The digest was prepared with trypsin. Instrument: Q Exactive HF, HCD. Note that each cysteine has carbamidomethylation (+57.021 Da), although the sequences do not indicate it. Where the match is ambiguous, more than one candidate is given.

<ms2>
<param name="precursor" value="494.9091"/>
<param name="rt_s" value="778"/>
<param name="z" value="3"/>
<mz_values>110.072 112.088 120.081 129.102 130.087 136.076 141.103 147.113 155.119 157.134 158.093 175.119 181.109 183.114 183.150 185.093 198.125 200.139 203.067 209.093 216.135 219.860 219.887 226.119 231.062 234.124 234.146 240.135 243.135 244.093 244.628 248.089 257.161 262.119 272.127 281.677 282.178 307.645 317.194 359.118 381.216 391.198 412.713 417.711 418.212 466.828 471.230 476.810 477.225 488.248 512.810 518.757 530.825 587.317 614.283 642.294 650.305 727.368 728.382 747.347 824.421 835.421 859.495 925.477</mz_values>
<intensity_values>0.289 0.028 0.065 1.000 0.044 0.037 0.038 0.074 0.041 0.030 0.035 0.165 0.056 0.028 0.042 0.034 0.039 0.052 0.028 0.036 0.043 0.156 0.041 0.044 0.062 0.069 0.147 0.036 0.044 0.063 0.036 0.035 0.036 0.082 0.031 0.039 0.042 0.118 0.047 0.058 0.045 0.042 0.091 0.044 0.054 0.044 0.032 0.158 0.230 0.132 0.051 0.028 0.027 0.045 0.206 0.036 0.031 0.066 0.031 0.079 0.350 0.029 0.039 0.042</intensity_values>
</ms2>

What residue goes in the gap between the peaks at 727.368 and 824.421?
The separation is 97.053, consistent with proline (P) at residue mass 97.053.

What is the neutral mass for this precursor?
1481.705 Da, found by subtracting 1.00728 from the m/z and multiplying the difference by 3.

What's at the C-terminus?
R, arginine.

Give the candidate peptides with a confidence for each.
AKDDQTPLHCAAR (99%)

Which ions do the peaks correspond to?
824.421 -> y(7); 110.072 -> immonium H; 477.225 -> y(4); 614.283 -> y(5); 175.119 -> y(1); 307.645 -> y(5)++; 412.713 -> y(7)++; 727.368 -> y(6); 359.118 -> internal DDQ; 200.139 -> b(2); 317.194 -> y(3); 642.294 -> y(11)++; 158.093 -> y(1)-NH3; 471.230 -> y(12)+++; 650.305 -> internal PLHCAA; 112.088 -> immonium R-NH3; 183.114 -> b(2)-NH3; 518.757 -> y(9)-NH3++